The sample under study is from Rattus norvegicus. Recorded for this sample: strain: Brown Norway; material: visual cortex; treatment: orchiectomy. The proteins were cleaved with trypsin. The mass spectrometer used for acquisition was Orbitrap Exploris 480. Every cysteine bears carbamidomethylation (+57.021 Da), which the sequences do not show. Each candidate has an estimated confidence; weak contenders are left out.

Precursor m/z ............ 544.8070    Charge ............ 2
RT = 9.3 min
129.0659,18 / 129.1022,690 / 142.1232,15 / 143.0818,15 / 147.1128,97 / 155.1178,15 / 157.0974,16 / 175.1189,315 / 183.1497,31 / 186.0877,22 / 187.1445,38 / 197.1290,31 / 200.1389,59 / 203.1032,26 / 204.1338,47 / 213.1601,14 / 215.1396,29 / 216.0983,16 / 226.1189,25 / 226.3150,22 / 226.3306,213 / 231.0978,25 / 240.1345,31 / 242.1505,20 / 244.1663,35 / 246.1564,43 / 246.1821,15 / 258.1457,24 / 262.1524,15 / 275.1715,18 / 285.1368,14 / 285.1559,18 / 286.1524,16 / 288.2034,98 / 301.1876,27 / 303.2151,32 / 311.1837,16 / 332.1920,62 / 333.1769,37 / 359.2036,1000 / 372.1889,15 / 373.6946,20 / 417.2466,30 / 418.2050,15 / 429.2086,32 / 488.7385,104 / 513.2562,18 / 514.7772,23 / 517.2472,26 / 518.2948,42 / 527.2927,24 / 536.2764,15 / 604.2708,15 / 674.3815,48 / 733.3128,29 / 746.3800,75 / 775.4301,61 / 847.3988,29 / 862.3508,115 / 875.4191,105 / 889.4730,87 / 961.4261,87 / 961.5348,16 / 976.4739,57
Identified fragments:
ion	m/z
y1-H2O	129.1022
y1	147.1128
b2	200.1389
y2-NH3	258.1457
y2	275.1715
y3	332.1920
y5	518.2948
y7	674.3815
y8	775.4301
y9	889.4730
Interpretation: AKNTGVSVGQK - high
Calculated monoisotopic mass: 1087.5986 Da; Mass error: +0.8 ppm; Matched intensity: 27%; Backbone bonds with an ion: 7 of 10; Organism: Rattus norvegicus; Order not shown by the fragments: A1-K2, G5-V6, S7-V8
Probable co-eluting peptide: ITEAEKNER, 2+, precursor 545.28. Ions: y1 175.1189, b2 215.1396, y3 418.2050, y6 746.3800, y7 875.4191, y8 976.4739